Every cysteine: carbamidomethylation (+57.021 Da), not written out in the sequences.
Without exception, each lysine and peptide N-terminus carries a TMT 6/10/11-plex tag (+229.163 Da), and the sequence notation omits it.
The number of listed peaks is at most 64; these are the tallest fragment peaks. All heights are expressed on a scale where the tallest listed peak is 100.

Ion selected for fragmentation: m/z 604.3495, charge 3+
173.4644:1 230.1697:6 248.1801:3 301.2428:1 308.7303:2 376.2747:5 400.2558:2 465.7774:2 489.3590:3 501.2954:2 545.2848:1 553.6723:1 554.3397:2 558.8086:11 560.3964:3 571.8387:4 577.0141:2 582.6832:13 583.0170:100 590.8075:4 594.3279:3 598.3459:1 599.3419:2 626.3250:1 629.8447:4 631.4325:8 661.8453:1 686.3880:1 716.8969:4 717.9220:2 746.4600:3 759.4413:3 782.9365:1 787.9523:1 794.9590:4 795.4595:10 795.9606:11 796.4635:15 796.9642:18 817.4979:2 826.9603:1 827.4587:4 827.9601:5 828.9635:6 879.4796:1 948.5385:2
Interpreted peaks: y_1 +K at 376.2747 | y_2 +L at 489.3590 | y_3 +A at 560.3964 | y_4 +A at 631.4325 | y_5 +D at 746.4600 | y_6 +A at 817.4979 | y_7 +M at 948.5385 | y_9(2+) +KE at 717.9220 | b_6(2+) at 590.8075 | b_7(2+) +A at 626.3250 | b_8(2+) +A at 661.8453 | prec-64(3+) at 583.0170 | prec-18(3+) at 598.3459 | whole tag at 230.1697
Best match: M[+15.9949]KEMADAALK (prob. 0.90)
Molecular formula: C70[13C]12H142N15[15N]3O22S2 | Bonds covered: 8 of 9 | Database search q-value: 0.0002 | Taxon: Chaetomium thermophilum

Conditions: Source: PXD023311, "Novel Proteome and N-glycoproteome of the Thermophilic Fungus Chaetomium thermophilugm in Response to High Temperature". The specimen is from Thermochaetoides thermophila. Sample conditions: strain: CGMCC 3.17990; material: mycelium; medium: CCM medium; time: 3 days growth; temperature: 30, 50 and 55 °C mixed in one TMT set; fraction: 3. The protease used was trypsin. Note that the data were acquired on Q Exactive Plus with HCD fragmentation.